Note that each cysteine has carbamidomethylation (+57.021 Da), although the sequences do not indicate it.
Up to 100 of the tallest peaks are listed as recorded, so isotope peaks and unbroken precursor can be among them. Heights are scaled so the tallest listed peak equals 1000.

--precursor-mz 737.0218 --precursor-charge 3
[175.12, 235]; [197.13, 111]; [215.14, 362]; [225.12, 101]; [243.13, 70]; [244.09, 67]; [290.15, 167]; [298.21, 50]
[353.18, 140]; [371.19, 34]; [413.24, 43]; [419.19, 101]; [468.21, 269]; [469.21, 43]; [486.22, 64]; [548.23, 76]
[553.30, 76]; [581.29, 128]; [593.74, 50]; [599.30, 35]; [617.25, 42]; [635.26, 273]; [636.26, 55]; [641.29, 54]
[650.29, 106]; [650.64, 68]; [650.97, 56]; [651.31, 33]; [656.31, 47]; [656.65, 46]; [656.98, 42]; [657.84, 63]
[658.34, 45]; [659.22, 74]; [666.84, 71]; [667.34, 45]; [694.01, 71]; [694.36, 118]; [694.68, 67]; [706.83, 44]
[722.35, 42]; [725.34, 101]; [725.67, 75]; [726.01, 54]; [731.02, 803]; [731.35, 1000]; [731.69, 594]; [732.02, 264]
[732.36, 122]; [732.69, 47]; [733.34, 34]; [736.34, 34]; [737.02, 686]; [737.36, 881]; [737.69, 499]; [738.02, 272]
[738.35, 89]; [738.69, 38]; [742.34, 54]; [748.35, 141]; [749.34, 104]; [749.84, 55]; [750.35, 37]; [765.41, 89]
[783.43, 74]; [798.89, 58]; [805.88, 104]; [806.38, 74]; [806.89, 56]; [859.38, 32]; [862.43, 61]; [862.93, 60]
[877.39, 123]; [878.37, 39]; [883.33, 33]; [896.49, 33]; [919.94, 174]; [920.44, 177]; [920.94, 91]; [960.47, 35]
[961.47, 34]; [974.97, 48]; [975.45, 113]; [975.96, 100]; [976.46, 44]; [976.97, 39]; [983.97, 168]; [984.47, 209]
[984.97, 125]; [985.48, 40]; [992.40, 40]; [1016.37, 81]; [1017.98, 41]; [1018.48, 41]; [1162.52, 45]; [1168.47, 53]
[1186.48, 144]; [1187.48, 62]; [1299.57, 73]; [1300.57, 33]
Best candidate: no confident match
Observed mass: 2208.044 Da

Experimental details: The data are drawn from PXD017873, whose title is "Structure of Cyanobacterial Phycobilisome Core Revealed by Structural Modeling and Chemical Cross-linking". The sample originates from Synechocystis sp. PCC 6803 substr. GT-S. The sample: treatment: BS3 chemical cross-linking. The digest was prepared with trypsin. Instrument of acquisition: Q Exactive HF.